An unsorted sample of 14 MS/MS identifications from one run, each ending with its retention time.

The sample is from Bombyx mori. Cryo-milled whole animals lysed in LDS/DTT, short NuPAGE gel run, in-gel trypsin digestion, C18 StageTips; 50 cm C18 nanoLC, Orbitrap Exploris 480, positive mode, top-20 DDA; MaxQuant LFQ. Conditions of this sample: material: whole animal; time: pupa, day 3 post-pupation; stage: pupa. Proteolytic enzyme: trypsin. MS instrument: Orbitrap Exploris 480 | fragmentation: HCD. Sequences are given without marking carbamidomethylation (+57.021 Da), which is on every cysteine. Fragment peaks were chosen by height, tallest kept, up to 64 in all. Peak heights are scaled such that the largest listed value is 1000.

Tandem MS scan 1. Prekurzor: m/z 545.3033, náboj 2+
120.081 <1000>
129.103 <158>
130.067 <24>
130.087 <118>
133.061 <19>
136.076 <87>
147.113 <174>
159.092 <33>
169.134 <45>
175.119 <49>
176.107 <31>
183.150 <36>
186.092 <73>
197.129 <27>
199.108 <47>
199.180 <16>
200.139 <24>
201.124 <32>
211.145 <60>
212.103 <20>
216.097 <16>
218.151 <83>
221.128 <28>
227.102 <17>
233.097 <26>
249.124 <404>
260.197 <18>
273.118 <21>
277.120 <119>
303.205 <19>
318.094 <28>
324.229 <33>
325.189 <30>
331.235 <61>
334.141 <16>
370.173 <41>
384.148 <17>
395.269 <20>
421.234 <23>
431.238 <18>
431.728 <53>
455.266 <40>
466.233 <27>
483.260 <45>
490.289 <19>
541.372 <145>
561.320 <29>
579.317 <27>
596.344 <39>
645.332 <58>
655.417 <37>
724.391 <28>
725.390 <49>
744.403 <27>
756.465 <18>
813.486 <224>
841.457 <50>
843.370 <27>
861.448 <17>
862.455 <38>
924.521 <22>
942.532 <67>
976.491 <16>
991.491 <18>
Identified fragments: 120.081 is F immonium, 129.103 is y1-H2O, 130.087 is y1-NH3, 147.113 is y1, 183.150 is internal PL-CO, 200.139 is y2-H2O, 201.124 is y2-NH3, 211.145 is internal PL, 212.103 is internal NP, 216.097 is internal TN, 218.151 is y2, 249.124 is a2, 273.118 is internal GTN, 277.120 is b2, 324.229 is internal PLI, 325.189 is internal NPL, 331.235 is y3, 334.141 is b3, 370.173 is internal GTNP, 395.269 is internal PLIA, 541.372 is y5, 655.417 is y6, 756.465 is y7, 813.486 is y8, 924.521 is y9-H2O, 942.532 is y9
Potential peptides: {"FEGTNPLIAK": "99%"}
Recorded at 61.9 min

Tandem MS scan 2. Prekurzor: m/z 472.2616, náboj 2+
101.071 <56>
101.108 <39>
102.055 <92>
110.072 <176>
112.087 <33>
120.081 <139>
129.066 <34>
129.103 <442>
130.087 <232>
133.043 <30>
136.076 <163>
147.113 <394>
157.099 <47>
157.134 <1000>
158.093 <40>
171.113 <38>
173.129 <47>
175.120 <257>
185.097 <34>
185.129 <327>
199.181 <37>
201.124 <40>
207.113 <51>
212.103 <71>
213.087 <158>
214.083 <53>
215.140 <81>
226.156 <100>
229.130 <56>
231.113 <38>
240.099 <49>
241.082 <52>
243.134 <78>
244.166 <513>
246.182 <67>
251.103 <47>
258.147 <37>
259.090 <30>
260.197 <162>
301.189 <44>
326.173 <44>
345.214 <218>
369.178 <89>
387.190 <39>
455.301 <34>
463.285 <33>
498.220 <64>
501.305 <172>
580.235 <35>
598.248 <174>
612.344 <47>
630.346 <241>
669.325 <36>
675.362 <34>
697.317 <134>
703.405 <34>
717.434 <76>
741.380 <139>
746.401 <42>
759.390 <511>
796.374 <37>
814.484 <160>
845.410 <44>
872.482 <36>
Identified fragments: 101.108 is K immonium, 102.055 is E immonium, 129.103 is y1-H2O, 130.087 is y1-NH3, 147.113 is y1, 157.099 is internal GV, 157.134 is a2, 173.129 is internal VT-CO, 185.129 is b2, 201.124 is internal VT, 215.140 is internal LE-CO, 226.156 is y2-H2O, 243.134 is internal LE, 244.166 is y2, 258.147 is internal GVT, 345.214 is y3, 387.190 is internal EGVT, 501.305 is y5, 630.346 is y6, 741.380 is y7-H2O, 759.390 is y7, 872.482 is y8
Potential peptides: {"ALEEGVTPK": "90%"}
Recorded at 37.5 min

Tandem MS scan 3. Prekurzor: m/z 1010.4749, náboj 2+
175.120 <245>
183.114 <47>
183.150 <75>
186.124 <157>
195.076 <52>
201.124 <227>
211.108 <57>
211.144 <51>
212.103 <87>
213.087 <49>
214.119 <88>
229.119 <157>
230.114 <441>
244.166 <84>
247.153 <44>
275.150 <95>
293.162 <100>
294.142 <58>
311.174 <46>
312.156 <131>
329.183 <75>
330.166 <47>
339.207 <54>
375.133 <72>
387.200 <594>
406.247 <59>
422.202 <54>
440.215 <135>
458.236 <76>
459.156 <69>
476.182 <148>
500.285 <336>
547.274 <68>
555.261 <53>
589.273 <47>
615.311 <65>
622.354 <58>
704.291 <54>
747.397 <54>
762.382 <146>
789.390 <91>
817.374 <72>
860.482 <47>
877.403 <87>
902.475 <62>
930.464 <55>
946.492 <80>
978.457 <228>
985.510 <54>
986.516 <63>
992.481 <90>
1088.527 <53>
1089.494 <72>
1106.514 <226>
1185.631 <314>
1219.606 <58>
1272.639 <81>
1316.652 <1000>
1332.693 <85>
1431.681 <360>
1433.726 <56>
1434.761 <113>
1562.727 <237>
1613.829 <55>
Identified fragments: 175.120 is y1, 183.150 is internal PI-CO, 201.124 is a2, 211.108 is b2-H2O, 211.144 is internal PI, 212.103 is internal TQ-H2O, 213.087 is internal DP, 229.119 is b2, 230.114 is internal TQ, 311.174 is internal VTQ-H2O, 312.156 is b3-H2O, 329.183 is internal VTQ, 330.166 is b3, 375.133 is internal QMD, 387.200 is y3, 440.215 is b4-H2O, 476.182 is internal TQMD, 500.285 is y4, 589.273 is b5, 615.311 is y5, 704.291 is b6, 762.382 is y6, 877.403 is y7, 978.457 is y8, 1089.494 is y9-NH3, 1106.514 is y9, 1219.606 is y10, 1316.652 is y11, 1431.681 is y12, 1562.727 is y13
Potential peptides: {"EVTQMDPIQTDFDIPDR": "99%"}
Recorded at 96.5 min

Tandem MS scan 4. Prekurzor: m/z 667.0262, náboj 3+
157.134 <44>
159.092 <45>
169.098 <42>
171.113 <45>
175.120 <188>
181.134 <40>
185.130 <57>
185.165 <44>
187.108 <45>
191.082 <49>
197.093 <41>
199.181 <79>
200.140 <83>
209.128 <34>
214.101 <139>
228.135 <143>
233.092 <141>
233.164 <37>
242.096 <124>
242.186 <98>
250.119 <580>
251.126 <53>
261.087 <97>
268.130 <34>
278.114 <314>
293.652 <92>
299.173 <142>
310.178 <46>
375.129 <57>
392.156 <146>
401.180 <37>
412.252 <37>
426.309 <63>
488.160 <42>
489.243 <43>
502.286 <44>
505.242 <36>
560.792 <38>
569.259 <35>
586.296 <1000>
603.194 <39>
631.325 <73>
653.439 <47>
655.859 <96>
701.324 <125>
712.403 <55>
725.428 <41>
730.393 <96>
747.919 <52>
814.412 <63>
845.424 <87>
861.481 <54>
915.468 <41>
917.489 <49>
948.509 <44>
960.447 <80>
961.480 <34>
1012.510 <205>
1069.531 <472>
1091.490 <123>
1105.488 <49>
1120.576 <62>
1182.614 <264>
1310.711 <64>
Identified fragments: 157.134 is internal LA-CO, 169.098 is internal PA, 171.113 is internal LG, 175.120 is y1, 185.130 is internal LA, 200.140 is internal NL-CO, 228.135 is internal NL, 242.186 is internal LK, 250.119 is a2, 261.087 is b2-NH3, 278.114 is b2, 293.652 is y5^2, 299.173 is internal NLA, 375.129 is b3-NH3, 392.156 is b3, 401.180 is y3-NH3, 426.309 is internal LALK, 489.243 is y4, 505.242 is b4, 586.296 is y5, 655.859 is y12^2, 701.324 is y6, 712.403 is y13^2, 747.919 is y14^2, 814.412 is y7, 861.481 is y16^2, 1012.510 is y9, 1069.531 is y10, 1182.614 is y11, 1310.711 is y12
Potential peptides: {"NYNLALKLGPTLDPANER": "99%"}
Recorded at 88.8 min

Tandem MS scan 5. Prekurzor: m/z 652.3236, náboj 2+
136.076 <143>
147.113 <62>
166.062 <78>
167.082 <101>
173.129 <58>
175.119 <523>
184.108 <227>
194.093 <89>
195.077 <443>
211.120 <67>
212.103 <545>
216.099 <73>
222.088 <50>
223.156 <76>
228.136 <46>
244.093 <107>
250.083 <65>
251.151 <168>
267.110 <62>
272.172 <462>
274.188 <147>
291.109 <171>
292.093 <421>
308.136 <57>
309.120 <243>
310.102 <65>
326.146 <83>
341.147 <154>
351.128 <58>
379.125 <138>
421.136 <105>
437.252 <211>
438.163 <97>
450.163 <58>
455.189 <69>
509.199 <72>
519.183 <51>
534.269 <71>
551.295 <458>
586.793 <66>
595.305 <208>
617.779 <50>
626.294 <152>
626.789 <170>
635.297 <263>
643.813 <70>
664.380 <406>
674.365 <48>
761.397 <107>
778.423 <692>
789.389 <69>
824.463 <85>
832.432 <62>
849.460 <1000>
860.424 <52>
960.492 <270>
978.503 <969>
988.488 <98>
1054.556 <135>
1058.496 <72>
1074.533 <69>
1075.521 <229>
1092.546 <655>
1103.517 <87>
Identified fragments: 136.076 is Y immonium, 175.119 is y1, 184.108 is a2, 194.093 is b2-H2O, 195.077 is b2-NH3, 212.103 is b2, 216.099 is internal NE-CO, 228.136 is internal NL, 244.093 is internal NE, 274.188 is y2, 308.136 is b3-H2O, 309.120 is b3-NH3, 326.146 is b3, 341.147 is internal PNE, 437.252 is y3, 438.163 is b4-NH3, 455.189 is b4, 509.199 is b5-NH3, 534.269 is y4-NH3, 551.295 is y4, 586.793 is y10-NH3^2, 595.305 is y10^2, 643.813 is precursor-NH3^2, 664.380 is y5, 761.397 is y6-NH3, 778.423 is y6, 832.432 is y7-NH3, 849.460 is y7, 960.492 is y8-H2O, 978.503 is y8, 1074.533 is y9-H2O, 1075.521 is y9-NH3, 1092.546 is y9
Potential peptides: {"NPNEANLNYVR": "99%"}
Recorded at 48.2 min

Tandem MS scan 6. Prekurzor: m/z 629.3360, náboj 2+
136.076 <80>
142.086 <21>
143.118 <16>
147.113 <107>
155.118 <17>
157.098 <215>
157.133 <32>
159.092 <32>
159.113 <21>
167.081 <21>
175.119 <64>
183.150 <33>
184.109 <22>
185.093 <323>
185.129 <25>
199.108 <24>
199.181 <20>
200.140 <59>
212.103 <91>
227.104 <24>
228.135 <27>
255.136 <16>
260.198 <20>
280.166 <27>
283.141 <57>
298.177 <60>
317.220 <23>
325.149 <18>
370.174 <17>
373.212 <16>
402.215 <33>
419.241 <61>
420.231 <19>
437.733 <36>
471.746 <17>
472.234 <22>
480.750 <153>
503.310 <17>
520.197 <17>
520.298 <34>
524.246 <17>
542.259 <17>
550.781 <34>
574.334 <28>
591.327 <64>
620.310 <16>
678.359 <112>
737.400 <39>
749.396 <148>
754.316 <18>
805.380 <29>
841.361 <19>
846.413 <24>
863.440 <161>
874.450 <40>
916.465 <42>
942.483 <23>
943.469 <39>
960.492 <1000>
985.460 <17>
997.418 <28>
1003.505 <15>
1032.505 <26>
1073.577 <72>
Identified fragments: 157.098 is a2, 167.081 is b2-H2O, 175.119 is y1, 184.109 is internal PN-CO, 185.093 is b2, 199.108 is internal TP, 212.103 is internal PN, 280.166 is b3-H2O, 283.141 is internal PNA, 298.177 is b3, 370.174 is internal PNAS, 402.215 is y3-NH3, 419.241 is y3, 471.746 is y9-H2O^2, 472.234 is y9-NH3^2, 480.750 is y9^2, 542.259 is internal PNASAT, 591.327 is y5, 678.359 is y6, 749.396 is y7, 846.413 is y8-NH3, 863.440 is y8, 942.483 is y9-H2O, 943.469 is y9-NH3, 960.492 is y9, 1073.577 is y10
Potential peptides: {"SPIPNASATPFR": "99%"}
Recorded at 67.1 min

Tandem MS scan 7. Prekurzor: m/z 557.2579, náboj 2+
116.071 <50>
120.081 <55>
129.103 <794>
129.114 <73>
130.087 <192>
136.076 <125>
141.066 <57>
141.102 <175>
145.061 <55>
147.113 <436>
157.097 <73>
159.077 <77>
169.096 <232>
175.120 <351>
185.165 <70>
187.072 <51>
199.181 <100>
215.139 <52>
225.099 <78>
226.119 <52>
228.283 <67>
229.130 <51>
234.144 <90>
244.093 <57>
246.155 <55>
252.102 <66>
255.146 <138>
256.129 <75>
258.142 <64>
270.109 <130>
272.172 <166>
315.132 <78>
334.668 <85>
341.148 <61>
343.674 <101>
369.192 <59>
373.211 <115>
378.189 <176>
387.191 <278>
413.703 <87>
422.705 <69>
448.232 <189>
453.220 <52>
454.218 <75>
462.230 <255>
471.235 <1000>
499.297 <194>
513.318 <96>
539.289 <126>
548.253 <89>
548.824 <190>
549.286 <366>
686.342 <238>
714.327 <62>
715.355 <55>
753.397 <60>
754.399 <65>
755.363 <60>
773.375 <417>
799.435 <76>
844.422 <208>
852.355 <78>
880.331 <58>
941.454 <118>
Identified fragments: 129.114 is R immonium, 141.066 is internal AS-H2O, 141.102 is internal PA-CO, 145.061 is a2, 159.077 is internal AS, 169.096 is internal PA, 175.120 is y1, 225.099 is internal SH, 229.130 is y2-NH3, 246.155 is y2, 252.102 is b3-H2O, 256.129 is internal PAS, 270.109 is b3, 334.668 is y6-H2O^2, 341.148 is b4, 343.674 is y6^2, 378.189 is y7-H2O^2, 387.191 is y7^2, 413.703 is y8-H2O^2, 422.705 is y8^2, 448.232 is y4, 462.230 is y9-H2O^2, 471.235 is y9^2, 548.253 is precursor-H2O^2, 549.286 is y5, 686.342 is y6, 755.363 is y7-H2O, 773.375 is y7, 844.422 is y8, 941.454 is y9
Potential peptides: {"GDPASHTAMAR": "99%"}
Recorded at 21.8 min

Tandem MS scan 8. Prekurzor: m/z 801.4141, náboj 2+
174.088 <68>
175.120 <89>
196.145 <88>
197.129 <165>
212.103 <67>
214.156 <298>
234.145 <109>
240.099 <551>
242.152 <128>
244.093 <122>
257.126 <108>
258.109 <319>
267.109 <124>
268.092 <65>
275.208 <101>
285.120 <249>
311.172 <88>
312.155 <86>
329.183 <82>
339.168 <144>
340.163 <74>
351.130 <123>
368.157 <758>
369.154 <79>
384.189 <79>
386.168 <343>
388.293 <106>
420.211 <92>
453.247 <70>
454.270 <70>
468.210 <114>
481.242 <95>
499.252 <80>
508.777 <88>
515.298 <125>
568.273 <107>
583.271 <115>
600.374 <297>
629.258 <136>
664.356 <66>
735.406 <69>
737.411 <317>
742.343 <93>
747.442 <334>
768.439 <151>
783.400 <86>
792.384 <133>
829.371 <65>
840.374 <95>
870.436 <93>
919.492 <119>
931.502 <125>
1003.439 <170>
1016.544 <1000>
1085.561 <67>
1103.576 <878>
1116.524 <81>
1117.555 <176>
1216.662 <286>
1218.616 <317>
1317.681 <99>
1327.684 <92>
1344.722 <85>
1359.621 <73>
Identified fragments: 214.156 is internal QI-CO, 240.099 is b2-H2O, 242.152 is internal QI, 257.126 is internal QQ, 258.109 is b2, 275.208 is y2, 311.172 is internal QIS-H2O, 329.183 is internal QIS, 368.157 is b3-H2O, 386.168 is b3, 388.293 is y3, 454.270 is internal PDIK, 481.242 is b4-H2O, 499.252 is b4, 508.777 is y9^2, 568.273 is b5-H2O, 600.374 is y5, 629.258 is internal PGDFPD, 664.356 is y12-NH3^2, 747.442 is y6, 919.492 is y8, 1016.544 is y9, 1085.561 is y10-H2O, 1103.576 is y10, 1216.662 is y11, 1327.684 is y12-NH3, 1344.722 is y12
Potential peptides: {"EQQISPGDFPDIKK": "99%"}
Recorded at 65.1 min

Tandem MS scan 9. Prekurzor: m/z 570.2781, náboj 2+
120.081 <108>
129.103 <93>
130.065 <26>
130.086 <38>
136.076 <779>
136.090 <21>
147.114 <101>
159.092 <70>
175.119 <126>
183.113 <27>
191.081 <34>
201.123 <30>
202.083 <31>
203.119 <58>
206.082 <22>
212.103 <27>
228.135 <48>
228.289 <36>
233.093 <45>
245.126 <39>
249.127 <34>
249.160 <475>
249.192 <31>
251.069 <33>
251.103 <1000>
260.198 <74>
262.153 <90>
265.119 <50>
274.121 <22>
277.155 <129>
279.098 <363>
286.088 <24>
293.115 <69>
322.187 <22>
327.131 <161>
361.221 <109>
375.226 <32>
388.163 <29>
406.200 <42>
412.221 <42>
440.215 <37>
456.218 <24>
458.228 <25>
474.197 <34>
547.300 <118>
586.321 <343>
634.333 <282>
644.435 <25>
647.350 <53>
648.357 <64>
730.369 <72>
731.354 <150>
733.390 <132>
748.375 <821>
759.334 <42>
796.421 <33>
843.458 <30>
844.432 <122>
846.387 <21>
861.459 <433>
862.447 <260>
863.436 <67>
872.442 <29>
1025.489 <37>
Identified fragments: 136.076 is Y immonium, 159.092 is W immonium, 175.119 is y1, 202.083 is internal NS, 228.135 is internal IN, 245.126 is y2-NH3, 251.103 is a2, 262.153 is y2, 274.121 is internal SW, 279.098 is b2, 361.221 is y3, 388.163 is internal NSW, 547.300 is y4, 634.333 is y5, 730.369 is y6-H2O, 731.354 is y6-NH3, 748.375 is y6, 844.432 is y7-NH3, 861.459 is y7
Potential peptides: {"DYINSWVSR": "99%"}
Further peaks fit a co-eluting peptide: LYEFPNDLK, charge 2, m/z 569.79; its peaks: 147.114 is y1, 260.198 is y2, 277.155 is b2, 375.226 is y3, 406.200 is b3, 586.321 is y5, 733.390 is y6
Recorded at 77.4 min

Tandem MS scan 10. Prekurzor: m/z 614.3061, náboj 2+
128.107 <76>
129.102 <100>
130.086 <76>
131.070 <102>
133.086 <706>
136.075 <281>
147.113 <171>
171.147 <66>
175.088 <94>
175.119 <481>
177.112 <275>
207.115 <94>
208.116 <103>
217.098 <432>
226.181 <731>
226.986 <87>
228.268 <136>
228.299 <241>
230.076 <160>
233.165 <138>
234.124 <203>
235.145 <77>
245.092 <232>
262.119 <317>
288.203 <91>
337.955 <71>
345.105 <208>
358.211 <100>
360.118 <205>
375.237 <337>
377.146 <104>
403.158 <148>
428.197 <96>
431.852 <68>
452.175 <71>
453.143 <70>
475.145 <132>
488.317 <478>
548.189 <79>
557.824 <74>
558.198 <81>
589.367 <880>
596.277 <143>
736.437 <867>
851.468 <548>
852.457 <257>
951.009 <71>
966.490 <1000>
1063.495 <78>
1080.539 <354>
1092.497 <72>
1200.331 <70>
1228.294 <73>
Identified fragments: 175.119 is y1, 230.076 is internal ND, 234.124 is a2, 245.092 is b2-NH3, 262.119 is b2, 345.105 is internal NDD, 358.211 is y3-NH3, 360.118 is b3-NH3, 375.237 is y3, 377.146 is b3, 475.145 is b4-NH3, 488.317 is y4, 589.367 is y5, 736.437 is y6, 851.468 is y7, 966.490 is y8, 1063.495 is y9-NH3, 1080.539 is y9
Potential peptides: {"FNDDFTLTVR": "99%"}
Recorded at 116.6 min

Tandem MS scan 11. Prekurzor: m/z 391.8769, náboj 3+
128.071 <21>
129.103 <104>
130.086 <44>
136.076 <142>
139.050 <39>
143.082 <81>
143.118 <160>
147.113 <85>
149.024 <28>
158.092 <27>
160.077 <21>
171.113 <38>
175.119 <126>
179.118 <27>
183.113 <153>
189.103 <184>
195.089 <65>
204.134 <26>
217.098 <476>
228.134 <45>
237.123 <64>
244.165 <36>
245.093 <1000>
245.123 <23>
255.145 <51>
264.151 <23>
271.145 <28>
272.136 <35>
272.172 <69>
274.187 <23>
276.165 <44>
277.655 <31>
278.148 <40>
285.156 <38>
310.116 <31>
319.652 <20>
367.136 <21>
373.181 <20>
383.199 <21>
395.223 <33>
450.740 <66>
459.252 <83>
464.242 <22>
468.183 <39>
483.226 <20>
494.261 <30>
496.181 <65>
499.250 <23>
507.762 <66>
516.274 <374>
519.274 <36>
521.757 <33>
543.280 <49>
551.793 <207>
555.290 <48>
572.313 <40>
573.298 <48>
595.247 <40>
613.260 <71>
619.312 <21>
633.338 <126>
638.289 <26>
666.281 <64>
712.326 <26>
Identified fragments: 136.076 is Y immonium, 143.082 is b2, 158.092 is y1-NH3, 175.119 is y1, 255.145 is y2-NH3, 271.145 is b5^2, 272.172 is y2, 395.223 is y6^2, 450.740 is y7-NH3^2, 459.252 is y7^2, 507.762 is y8-NH3^2, 516.274 is y8^2, 543.280 is y9-NH3^2, 551.793 is y9^2, 633.338 is y5
Potential peptides: {"AANQRPYTPR": "99%"}
Recorded at 23.0 min

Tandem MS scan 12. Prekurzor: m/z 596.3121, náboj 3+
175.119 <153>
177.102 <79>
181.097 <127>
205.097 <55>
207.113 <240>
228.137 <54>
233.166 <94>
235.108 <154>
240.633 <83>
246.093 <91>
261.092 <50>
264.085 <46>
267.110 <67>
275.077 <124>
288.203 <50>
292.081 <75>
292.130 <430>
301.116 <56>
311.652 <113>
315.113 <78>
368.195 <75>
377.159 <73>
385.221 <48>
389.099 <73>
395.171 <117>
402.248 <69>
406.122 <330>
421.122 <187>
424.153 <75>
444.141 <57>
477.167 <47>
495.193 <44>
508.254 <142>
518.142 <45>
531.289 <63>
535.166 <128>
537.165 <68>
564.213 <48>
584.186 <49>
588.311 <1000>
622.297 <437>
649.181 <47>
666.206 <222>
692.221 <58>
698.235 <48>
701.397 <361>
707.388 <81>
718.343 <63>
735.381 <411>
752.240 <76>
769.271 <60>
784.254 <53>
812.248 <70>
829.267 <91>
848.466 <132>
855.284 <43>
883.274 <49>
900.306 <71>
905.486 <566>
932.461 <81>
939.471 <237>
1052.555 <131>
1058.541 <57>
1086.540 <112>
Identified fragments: 175.119 is y1, 177.102 is internal FG-CO, 205.097 is internal FG, 228.137 is internal IN, 267.110 is b2, 288.203 is y2, 301.116 is internal GEN, 311.652 is b5^2, 368.195 is b6^2, 377.159 is b3-H2O, 385.221 is y3-NH3, 395.171 is b3, 402.248 is y3, 508.254 is b4, 531.289 is y4, 588.311 is y5, 622.297 is b5, 701.397 is y6, 707.388 is a6, 735.381 is b6, 848.466 is y7, 905.486 is y8, 939.471 is b8, 1052.555 is y9, 1058.541 is a9, 1086.540 is b9
Potential peptides: {"HEQINLFGFLGENIR": "99%"}
Recorded at 109.2 min

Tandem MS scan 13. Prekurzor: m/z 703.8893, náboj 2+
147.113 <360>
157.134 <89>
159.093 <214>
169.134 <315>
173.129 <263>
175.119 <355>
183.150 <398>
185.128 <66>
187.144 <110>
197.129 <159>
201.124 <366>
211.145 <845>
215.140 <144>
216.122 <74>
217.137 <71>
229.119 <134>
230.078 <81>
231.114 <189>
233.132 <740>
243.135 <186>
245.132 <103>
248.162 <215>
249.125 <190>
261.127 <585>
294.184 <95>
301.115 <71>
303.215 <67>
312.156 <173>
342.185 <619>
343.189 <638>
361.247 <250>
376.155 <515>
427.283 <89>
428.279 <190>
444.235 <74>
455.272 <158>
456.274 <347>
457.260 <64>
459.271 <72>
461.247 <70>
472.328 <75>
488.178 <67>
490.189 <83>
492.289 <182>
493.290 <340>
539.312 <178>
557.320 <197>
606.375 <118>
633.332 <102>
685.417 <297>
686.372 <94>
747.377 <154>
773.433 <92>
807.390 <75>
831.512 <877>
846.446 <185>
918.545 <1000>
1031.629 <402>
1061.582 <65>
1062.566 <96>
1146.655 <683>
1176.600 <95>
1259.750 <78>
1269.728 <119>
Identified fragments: 175.119 is y1, 197.129 is b2-CH4SO, 233.132 is a2, 261.127 is b2, 312.156 is b3-CH4SO, 376.155 is b3, 472.328 is y4, 831.512 is y7, 918.545 is y8, 1031.629 is y9, 1146.655 is y10, 1259.750 is y11
Potential peptides: {"M[Oxidation]LDISPYVVVVR": "99%"}
Recorded at 100.1 min

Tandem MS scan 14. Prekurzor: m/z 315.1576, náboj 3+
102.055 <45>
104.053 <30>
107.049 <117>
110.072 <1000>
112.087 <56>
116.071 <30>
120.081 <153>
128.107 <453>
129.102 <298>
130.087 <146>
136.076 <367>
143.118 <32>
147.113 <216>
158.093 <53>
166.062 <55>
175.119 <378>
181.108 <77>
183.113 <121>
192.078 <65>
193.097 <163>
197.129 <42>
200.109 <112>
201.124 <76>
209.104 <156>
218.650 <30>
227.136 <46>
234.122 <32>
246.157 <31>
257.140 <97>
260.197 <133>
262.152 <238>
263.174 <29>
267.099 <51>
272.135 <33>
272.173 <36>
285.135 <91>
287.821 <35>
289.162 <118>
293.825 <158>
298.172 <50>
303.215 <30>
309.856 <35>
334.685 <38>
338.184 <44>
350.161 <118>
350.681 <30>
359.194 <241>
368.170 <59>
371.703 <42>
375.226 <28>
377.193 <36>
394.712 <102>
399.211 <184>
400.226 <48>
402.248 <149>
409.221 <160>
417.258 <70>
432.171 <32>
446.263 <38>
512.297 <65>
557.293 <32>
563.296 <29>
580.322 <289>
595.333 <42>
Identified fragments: 104.053 is M immonium, 110.072 is H immonium, 112.087 is R-NH3 immonium, 120.081 is F immonium, 158.093 is y1-NH3, 175.119 is y1, 200.109 is y3^2, 257.140 is a2, 262.152 is y2, 285.135 is b2, 293.825 is precursor-CH4SO^3, 338.184 is internal IHS, 368.170 is b3-CH4SO, 399.211 is y3, 432.171 is b3, 512.297 is y4, 595.333 is y5-CH4SO
Potential peptides: {"HFM[Oxidation]IHSR": "98%"}
Recorded at 23.0 min